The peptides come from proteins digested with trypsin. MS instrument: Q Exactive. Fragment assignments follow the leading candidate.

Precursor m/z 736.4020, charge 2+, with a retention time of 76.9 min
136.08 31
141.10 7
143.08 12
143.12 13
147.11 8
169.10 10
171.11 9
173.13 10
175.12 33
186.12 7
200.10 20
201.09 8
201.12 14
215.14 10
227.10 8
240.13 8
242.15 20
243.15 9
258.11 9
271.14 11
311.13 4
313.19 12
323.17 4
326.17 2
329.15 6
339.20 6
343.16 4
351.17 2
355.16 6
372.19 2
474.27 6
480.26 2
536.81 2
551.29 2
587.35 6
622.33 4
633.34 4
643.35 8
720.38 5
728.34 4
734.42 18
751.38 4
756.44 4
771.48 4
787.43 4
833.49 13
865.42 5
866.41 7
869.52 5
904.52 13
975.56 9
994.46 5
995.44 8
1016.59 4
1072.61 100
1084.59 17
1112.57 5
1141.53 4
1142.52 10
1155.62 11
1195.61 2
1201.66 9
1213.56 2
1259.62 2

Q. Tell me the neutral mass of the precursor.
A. Using (m/z − 1.00728) × 2, the mass is 1470.789 Da.

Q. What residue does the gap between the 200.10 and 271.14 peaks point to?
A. The distance between the peaks is 71.04, which fits the residue mass of alanine (A), 71.04.

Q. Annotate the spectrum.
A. 175.12 y1, 474.27 y4, 587.35 y5, 734.42 y6, 833.49 y7, 904.52 y8, 975.56 y9, 1072.61 y10, 536.81 y10^2+, 1201.66 y11, 143.08 b2, 200.10 b3, 271.14 b4, 243.15 a4, 141.10 internal PA-CO, 143.12 internal AV-CO, 169.10 internal PA, 171.11 internal AV, 201.09 internal AE, 227.10 internal EP, 240.13 internal PAA, 242.15 internal AAV, 258.11 internal GAE, 329.15 internal AGAE, 339.20 internal PAAV, 355.16 internal GAEP

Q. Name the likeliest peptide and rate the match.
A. AAGAEPAAVFIALDR
How sure: confident, 99%

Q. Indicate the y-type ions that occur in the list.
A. y1, y4, y5, y6, y7, y8, y9, y10 and y11.